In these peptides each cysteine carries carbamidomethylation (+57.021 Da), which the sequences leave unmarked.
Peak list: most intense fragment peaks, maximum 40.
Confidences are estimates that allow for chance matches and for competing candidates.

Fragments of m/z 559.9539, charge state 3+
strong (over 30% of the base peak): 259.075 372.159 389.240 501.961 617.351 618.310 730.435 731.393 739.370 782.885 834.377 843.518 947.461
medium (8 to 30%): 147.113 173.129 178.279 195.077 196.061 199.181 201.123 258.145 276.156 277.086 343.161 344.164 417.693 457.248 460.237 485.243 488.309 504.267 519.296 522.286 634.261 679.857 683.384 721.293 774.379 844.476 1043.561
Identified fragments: 147.113 [y(1)] | 173.129 [a(2)] | 201.123 [b(2)] | 258.145 [y(2)-H2O] | 276.156 [y(2)] | 343.161 [LND internal] | 389.240 [y(3)] | 417.693 [b(7)^2] | 504.267 [y(4)] | 618.310 [b(5)] | 731.393 [y(6)] | 739.370 [y(12)^2] | 774.379 [y(13)-NH3^2] | 782.885 [y(13)^2] | 834.377 [b(7)] | 844.476 [y(7)] | 947.461 [b(8)]
Top hit: LSTRCTDLLNDLEK
Posterior probability: 0.99
Mods: only the fixed ones; Calculated monoisotopic mass: 1676.8403 Da; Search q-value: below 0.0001; Protein: Centlein (CNTLN, Q9NXG0); Protein positions: 250-263; Residues the ladder does not order: T3-C5, T6-D7, L9-N10

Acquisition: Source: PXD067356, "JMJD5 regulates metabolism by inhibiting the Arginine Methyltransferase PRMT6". Organisms in this study: Homo sapiens and Mus musculus. Recorded for this sample: genotype: JMJD5 wild type. Proteolytic enzyme: trypsin. The instrument in this experiment was Orbitrap Fusion Lumos; ions were fragmented by HCD.